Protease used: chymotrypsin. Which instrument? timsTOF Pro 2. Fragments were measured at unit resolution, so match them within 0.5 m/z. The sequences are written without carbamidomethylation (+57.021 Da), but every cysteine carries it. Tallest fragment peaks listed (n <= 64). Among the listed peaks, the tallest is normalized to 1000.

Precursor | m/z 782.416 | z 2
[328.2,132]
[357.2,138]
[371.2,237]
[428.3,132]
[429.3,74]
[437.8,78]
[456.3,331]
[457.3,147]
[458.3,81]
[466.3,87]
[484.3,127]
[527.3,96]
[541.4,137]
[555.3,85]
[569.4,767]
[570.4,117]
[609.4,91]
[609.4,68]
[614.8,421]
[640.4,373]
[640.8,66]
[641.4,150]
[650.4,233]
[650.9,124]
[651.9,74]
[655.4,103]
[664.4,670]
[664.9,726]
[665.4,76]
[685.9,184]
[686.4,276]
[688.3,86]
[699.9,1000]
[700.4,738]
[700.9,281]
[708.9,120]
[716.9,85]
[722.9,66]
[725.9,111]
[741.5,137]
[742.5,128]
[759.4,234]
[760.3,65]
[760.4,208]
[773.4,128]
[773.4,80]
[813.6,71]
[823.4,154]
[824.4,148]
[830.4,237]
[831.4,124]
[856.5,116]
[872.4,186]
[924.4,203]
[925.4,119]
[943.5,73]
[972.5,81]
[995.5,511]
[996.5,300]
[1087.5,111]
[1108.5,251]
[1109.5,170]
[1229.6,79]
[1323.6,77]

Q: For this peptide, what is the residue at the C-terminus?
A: F = phenylalanine.

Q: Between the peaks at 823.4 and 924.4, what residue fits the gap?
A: With a residue mass of 101.0, threonine (T) matches the gap of 101.0.

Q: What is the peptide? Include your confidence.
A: LKDVIATDKEDVAF
How sure: 0.99

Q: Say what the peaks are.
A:
823.4: y7
924.4: y8
995.5: y9
1108.5: y10
725.9: y13²⁺
357.2: b3
456.3: b4
569.4: b5
640.4: b6
741.5: b7
371.2: b7²⁺
856.5: b8
614.8: b11²⁺
664.4: b12²⁺
699.9: b13²⁺
428.3: a4
541.4: a5
773.4: precursor-H2O²⁺
570.4: b5 13C
925.4: y8 13C
996.5: y9 13C
1109.5: y10 13C

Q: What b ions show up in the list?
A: b3, b4, b5, b6, b7, b8, b11, b12 and b13.